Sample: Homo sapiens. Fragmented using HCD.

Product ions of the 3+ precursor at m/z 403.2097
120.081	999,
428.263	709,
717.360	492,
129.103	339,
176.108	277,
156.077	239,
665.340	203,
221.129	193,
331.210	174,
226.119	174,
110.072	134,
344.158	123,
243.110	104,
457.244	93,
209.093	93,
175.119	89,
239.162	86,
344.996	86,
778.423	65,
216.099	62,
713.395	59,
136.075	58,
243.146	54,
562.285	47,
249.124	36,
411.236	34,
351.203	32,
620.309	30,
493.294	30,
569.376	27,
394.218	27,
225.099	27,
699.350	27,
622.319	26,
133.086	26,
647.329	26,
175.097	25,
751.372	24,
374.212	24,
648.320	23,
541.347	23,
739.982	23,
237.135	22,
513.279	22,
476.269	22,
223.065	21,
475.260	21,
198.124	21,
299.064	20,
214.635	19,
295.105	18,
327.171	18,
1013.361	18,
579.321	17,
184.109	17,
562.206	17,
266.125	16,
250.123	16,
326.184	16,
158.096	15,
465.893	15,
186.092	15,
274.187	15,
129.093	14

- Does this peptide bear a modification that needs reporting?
  Modifications to report: none.

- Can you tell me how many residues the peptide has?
  Number of residues: 10.

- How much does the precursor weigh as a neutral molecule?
  From (m/z − 1.00728) × 3 we get 1206.607 Da.

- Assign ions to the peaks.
  immonium H (110.072), immonium F (120.081), immonium Y (136.075), y1 (156.077), int. TN (216.099), a2 (221.129), y2-H2O (225.099), y2 (243.110), int. NK (243.146), b2 (249.124), y3 (344.158), int. PYL (374.212), y4 (457.244), int. PYLT (475.260), y5 (620.309), y6-H2O (699.350), y6 (717.360)

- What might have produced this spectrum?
  FTNKPYLTSH, probability 99%